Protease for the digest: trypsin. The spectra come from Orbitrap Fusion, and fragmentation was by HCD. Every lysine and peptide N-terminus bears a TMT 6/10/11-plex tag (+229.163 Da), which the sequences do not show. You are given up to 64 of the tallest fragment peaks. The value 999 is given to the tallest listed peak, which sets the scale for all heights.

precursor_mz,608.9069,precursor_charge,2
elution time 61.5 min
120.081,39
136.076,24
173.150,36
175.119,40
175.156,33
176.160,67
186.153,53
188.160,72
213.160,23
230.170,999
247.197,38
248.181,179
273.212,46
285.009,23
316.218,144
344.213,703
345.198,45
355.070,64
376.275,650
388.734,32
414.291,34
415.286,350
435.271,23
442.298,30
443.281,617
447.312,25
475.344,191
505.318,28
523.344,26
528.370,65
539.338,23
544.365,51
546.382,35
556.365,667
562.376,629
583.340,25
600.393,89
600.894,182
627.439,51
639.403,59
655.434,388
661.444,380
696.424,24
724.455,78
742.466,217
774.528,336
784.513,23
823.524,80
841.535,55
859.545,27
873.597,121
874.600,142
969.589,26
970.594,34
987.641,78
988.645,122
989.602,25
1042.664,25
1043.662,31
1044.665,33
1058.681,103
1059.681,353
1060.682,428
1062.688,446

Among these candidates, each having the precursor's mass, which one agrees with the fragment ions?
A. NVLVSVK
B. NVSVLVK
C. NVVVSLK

Answer: A
The counts of b and y ions that match are 12 for A, 8 for B and 6 for C.

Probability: 99%
Fragment matches: 230.170 (cleaved tag) | 344.213 (b1) | 556.365 (b3) | 376.275 (y1) | 562.376 (y3) | 443.281 (b2) | 655.434 (b4) | 661.444 (y4) | 415.286 (a2) | 774.528 (y5) | 742.466 (b5) | 475.344 (y2) | 316.218 (a1) | 873.597 (y6) | 600.393 (p-NH3++) | 823.524 (b6-H2O) | 724.455 (b5-H2O) | 528.370 (a3) | 841.535 (b6) | 544.365 (y3-H2O) | 627.439 (a4) | 539.338 (b3-NH3) | 213.160 (internal VL)